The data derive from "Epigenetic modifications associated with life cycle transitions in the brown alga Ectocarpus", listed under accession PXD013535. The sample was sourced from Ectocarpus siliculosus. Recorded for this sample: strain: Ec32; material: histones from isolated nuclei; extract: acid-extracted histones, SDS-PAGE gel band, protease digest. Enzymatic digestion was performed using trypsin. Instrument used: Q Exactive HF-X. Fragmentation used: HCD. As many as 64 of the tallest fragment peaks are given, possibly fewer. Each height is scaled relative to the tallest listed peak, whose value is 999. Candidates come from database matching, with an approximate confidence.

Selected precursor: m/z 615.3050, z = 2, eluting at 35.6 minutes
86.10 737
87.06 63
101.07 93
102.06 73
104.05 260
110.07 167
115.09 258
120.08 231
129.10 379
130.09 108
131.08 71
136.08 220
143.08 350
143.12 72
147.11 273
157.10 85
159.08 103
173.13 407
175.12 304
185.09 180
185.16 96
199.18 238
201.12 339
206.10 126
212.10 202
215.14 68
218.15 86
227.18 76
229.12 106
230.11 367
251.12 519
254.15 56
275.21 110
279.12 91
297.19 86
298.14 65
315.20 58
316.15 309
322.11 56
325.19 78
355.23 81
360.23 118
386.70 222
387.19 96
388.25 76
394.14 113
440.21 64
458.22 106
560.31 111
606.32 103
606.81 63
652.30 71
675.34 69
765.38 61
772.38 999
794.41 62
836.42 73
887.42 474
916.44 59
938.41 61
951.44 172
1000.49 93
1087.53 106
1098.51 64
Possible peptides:
  AASLDPDAEGGVK (confidence 99%)
Precursor mass error: +1.5 ppm
Matched intensity: 61%
Backbone bonds with an ion: 8 of 12
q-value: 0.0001
From protein: Dienelactone hydrolase domain-containing protein (Esi_0214_0012, D7FRF8)
Measured neutral mass: 1228.595 Da
Order taken from the database: A8-E9, G10-V12
Marked peaks: 86.10 -> imm(L/I); 102.06 -> imm(E); 115.09 -> a2; 129.10 -> y1-H2O; 130.09 -> y1-NH3; 131.08 -> AS-CO internal; 143.08 -> b2; 147.11 -> y1; 157.10 -> GV internal; 159.08 -> AS internal; 173.13 -> SL-CO internal; 201.12 -> SL internal; 212.10 -> b3-H2O; 229.12 -> LD internal; 230.11 -> b3; 298.14 -> SLD-H2O internal; 316.15 -> SLD internal; 325.19 -> b4-H2O; 360.23 -> y4; 386.70 -> y8++; 440.21 -> b5-H2O; 458.22 -> b5; 560.31 -> y6; 652.30 -> b7-H2O; 675.34 -> y7; 772.38 -> y8; 887.42 -> y9; 1000.49 -> y10; 1087.53 -> y11